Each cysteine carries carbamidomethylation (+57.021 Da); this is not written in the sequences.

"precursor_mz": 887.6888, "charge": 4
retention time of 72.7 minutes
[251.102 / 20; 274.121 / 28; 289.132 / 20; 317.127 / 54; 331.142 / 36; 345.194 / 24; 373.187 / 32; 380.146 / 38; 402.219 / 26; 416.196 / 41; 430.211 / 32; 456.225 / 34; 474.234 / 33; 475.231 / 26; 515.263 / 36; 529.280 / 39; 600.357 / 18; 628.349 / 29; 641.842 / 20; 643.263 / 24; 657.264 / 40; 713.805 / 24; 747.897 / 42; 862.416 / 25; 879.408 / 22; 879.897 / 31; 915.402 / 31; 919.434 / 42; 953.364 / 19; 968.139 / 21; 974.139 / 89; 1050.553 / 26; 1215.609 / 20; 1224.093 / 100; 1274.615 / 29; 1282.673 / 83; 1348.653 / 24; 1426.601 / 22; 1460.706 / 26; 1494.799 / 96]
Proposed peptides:
1. VVICGVPGAFTPTCDDNHLPSFIANADKFKEK (60%)
Measured neutral mass: 3546.726 Da
Ions assigned: 1050.553 y9 | 1494.799 y13 | 747.897 y13++ | 1224.093 y21++ | 1274.615 y22++ | 1460.706 y26++ | 974.139 y26+++ | 529.280 b5 | 628.349 b6 | 600.357 a6 | 317.127 int. CGV | 331.142 int. ICG | 373.187 int. PGAF | 430.211 int. VICG | 474.234 int. PGAFT

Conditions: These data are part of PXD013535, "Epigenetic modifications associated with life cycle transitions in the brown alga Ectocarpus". Species sampled: Ectocarpus siliculosus. For digestion, trypsin was used. Spectra were acquired by HCD fragmentation; the instrument was Q Exactive HF-X.